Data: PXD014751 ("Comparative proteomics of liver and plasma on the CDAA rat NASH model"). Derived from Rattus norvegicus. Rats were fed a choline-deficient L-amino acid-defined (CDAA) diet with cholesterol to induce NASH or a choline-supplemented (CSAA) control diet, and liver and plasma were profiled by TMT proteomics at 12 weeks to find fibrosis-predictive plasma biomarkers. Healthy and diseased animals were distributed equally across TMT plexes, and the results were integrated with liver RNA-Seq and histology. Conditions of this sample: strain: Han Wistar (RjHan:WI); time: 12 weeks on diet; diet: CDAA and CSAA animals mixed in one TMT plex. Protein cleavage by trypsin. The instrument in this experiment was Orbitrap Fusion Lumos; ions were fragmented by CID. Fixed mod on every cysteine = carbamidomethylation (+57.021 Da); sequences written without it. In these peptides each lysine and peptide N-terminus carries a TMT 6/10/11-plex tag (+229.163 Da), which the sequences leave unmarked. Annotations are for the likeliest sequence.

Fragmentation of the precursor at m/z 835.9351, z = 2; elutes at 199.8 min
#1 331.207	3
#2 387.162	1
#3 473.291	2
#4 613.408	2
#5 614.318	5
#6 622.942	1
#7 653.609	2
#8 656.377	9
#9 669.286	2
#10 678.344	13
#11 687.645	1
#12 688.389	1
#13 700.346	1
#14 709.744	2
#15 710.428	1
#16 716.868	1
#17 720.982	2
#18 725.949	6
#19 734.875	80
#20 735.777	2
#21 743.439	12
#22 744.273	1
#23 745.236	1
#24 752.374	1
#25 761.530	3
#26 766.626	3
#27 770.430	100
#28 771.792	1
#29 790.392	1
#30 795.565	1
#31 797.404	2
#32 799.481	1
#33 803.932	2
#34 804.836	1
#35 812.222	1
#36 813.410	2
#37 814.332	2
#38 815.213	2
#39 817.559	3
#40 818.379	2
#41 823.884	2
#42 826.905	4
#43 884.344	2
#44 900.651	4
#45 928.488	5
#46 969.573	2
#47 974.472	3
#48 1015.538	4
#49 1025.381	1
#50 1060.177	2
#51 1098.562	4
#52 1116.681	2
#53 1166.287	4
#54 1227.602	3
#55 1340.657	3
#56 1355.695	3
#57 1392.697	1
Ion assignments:
y8+	928.488
y9+ +S	1015.538
y12+ +PDL	1340.657
b1+ +T	331.207
b4+ +PDL	656.377
b5+ +S	743.439
b8+ +PEE	1098.562
b9+ +E	1227.602
b10+ +Q	1355.695
y7-H2O+	813.410
p-H2O++	826.905
Candidate: TPDLSPEEEQLAL, 90%
Monoisotopic mass: 1669.8613 Da; Precursor mass error: -3.4 ppm; Intensity explained: 16%; Bonds covered: 6 of 12; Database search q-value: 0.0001; Source protein: Urocanate hydratase (Uroc1, D3ZIC2); Protein positions: 33-45; Protein's organism: Rattus norvegicus; Neutral mass: 1669.856 Da; Peptide ends: one end was not made by the enzyme